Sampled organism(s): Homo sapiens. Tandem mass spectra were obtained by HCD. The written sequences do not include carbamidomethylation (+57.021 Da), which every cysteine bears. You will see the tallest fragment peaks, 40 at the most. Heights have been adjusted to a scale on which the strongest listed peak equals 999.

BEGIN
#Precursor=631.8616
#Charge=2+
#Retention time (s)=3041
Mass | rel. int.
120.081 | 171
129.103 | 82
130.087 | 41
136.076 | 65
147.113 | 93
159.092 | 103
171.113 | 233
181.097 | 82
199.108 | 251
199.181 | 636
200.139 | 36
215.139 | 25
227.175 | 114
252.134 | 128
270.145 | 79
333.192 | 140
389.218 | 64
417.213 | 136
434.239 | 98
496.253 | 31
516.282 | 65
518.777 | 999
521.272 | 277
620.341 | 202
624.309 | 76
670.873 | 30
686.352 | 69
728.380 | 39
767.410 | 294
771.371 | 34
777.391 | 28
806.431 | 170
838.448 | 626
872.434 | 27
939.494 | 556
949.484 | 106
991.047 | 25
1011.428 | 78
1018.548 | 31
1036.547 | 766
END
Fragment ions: y1 +K at 147.113, y2 +W at 333.192, y3 +T at 434.239, y4 +S at 521.272, y5 +V at 620.341, y6 +F at 767.410, y7 +A at 838.448, y8 +T at 939.494, y9 +P at 1036.547, y9^2 at 518.777, b2 +LI at 227.175, y1-H2O at 129.103, y1-NH3 at 130.087, y3-NH3 at 417.213, a2 at 199.181, int(PT-CO) at 171.113, int(PT-H2O) at 181.097, int(PT) at 199.108, int(PTA-H2O) at 252.134, int(PTA) at 270.145, int(PTAFV) at 516.282, F immonium at 120.081, W immonium at 159.092
Assignment: LIPTAFVSTWK, 99%
PTMs: none | Elemental formula: C62H95N13O15 | Cleavages seen: 9 of 10 | Observed mass: 1261.709 Da